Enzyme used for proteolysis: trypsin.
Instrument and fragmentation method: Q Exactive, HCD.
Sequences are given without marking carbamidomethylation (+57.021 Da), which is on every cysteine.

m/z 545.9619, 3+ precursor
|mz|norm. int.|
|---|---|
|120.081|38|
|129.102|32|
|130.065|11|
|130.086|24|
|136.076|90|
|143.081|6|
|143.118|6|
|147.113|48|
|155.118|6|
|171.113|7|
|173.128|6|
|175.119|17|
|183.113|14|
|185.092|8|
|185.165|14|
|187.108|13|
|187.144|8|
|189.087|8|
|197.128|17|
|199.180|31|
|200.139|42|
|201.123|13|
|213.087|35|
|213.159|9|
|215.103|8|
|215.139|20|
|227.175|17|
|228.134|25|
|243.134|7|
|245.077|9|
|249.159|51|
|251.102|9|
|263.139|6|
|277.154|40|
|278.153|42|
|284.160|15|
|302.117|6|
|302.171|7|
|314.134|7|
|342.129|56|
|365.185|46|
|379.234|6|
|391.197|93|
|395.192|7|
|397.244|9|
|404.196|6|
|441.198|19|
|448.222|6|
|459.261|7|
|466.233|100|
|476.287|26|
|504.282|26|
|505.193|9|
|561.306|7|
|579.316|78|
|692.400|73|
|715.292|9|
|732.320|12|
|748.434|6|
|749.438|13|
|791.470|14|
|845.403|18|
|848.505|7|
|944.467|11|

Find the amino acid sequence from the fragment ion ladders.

The precursor, m/z 545.9619 with charge state 3+, has neutral mass 1634.864 Da.

Starting from water plus a proton (19.018), the y series reads from the C-terminus:
y1 147.113: +128.095 = K
y2 278.153: +131.040 = M
y3 365.185: +87.032 = S
y4 466.233: +101.048 = T
y5 579.316: +113.083 = L/I
y6 692.400: +113.084 = L/I
y7 791.470: +99.070 = V
Last y -> MH+ (whole peptide): 844.40 = a stretch that the mass alone does not identify

b ladder (N-terminus first), start = proton (1.007):
b2 277.154: +276.147 = a gap consistent with L/I + Y
b3 391.197: +114.043 = N
b4 504.282: +113.085 = L/I
b 845.403: +341.121 = a stretch that the mass alone does not identify
b 944.467: +99.064 = V

That gives <276.147>NL<341.121>VLLTSMK; these steps do not settle the rest. L is written for L/I.

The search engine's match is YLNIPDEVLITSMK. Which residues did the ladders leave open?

Gap 276.147 -> YL (276.147)
Gap 341.121 -> PDE (341.122)
Total: 1634.859 Da calculated, 1634.864 Da from the precursor.

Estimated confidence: 0.99
Assigned peaks:
- y1-H2O, 129.10
- y1-NH3, 130.09
- immonium Y, 136.08
- y1, 147.11
- int PD-CO, 185.09
- int VL-CO, 185.17
- int IT-CO, 187.14
- int TS, 189.09
- int IT-H2O, 197.13
- int LI-CO, 199.18
- int LN-CO, 200.14
- int PD, 213.09
- int VL, 213.16
- int IT, 215.14
- int LI, 227.18
- int LN, 228.13
- int DE, 245.08
- a2, 249.16
- b2, 277.15
- y2, 278.15
- int ITS-H2O, 284.16
- int ITS, 302.17
- int PDE, 342.13
- y3, 365.19
- b3, 391.20
- int PDEV, 441.20
- y4-H2O, 448.22
- y4, 466.23
- a4, 476.29
- b4, 504.28
- y5-H2O, 561.31
- y5, 579.32
- y6, 692.40
- y7, 791.47
- b7, 845.40
- b8, 944.47